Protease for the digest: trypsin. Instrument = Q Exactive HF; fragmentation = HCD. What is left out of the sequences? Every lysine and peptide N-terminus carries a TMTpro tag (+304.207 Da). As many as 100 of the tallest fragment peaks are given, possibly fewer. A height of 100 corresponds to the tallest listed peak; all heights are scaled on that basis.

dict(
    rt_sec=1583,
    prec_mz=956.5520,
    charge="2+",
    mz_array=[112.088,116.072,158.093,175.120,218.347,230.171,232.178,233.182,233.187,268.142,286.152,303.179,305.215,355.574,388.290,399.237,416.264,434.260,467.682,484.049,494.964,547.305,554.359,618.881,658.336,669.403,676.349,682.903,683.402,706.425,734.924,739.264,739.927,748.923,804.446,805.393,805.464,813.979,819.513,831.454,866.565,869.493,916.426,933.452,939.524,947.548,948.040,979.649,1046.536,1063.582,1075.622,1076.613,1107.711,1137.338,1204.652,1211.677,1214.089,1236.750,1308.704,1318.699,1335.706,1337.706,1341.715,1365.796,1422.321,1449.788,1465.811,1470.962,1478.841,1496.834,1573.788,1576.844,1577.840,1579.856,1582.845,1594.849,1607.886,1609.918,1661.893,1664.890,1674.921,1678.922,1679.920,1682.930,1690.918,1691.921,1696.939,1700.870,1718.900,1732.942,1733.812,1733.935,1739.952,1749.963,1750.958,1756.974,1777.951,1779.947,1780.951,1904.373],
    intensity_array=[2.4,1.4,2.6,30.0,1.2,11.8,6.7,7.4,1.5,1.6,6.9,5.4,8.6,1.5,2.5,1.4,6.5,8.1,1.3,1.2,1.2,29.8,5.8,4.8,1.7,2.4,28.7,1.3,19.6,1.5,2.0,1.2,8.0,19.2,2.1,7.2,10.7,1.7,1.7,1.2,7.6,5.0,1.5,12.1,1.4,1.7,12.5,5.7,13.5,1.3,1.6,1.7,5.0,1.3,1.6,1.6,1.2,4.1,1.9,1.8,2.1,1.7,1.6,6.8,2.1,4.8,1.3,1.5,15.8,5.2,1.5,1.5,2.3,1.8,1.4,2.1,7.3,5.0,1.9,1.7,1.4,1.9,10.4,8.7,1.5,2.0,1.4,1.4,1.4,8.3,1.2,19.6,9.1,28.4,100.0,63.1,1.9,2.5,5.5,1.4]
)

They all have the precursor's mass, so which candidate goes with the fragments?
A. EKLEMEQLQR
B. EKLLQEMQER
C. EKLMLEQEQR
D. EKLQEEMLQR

It is D, EKLQEEMLQR. Looking at matched b and y ions, we get 15 for A, 9 for B, 12 for C and 23 for D.

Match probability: 99%
Interpreted peaks:
mz,ion
112.088,immonium R-NH3
158.093,y(1)-NH3
175.120,y(1)
286.152,y(2)-NH3
303.179,y(2)
305.215,cleaved tag
399.237,y(3)-NH3
416.264,y(3)
434.260,b(1)
547.305,y(4)
618.881,b(5)^2
658.336,y(5)-H2O
676.349,y(5)
683.402,b(6)^2
739.927,y(9)^2
748.923,b(7)^2
805.393,y(6)
805.464,b(8)^2
866.565,b(2)
869.493,b(9)^2
916.426,y(7)-NH3
933.452,y(7)
947.548,precursor-H2O^2
948.040,precursor-NH3^2
979.649,b(3)
1046.536,y(8)
1107.711,b(4)
1236.750,b(5)
1365.796,b(6)
1478.841,y(9)
1496.834,b(7)
1609.918,b(8)